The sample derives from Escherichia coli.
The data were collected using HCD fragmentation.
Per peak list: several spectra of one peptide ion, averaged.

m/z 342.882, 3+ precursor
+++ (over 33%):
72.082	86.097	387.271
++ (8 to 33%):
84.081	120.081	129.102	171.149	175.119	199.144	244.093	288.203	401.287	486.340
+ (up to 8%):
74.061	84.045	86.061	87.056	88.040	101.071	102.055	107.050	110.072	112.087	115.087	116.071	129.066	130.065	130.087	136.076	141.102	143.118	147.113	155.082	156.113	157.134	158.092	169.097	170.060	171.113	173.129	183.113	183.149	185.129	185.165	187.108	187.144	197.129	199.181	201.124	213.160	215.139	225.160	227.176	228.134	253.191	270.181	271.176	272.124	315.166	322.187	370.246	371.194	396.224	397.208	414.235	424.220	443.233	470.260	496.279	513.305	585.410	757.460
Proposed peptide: VVAGDVVVIR (prob. 0.99)
Modifications: none | Chemical formula: C46H83N13O13 | Calculated mass: 1025.6233 Da | Explained intensity: 70% | Cleavages seen: 7 of 9 | Source protein: Dihydroxy-acid dehydratase (ilvD, P05791) | Position in protein: 470-479
Ion assignments: y1 = 175.119, y2 = 288.203, y3 = 387.271, y4 = 486.340, y5 = 585.410, y7 = 757.460, b2 = 199.144, b3 = 270.181, y1-NH3 = 158.092, y2-NH3 = 271.176, y3-NH3 = 370.246, b5-H2O = 424.220, a2 = 171.149, int AG-CO = 101.071, int AG = 129.066, int VA-CO = 143.118, int VA = 171.113, int VI-CO = 185.165, int VI = 213.160, int VAG = 228.134, int AGD = 244.093, int GDV = 272.124, int GDVV = 371.194, imm. V = 72.082, imm. L/I = 86.097, imm. D = 88.040, imm. R-NH3 = 112.087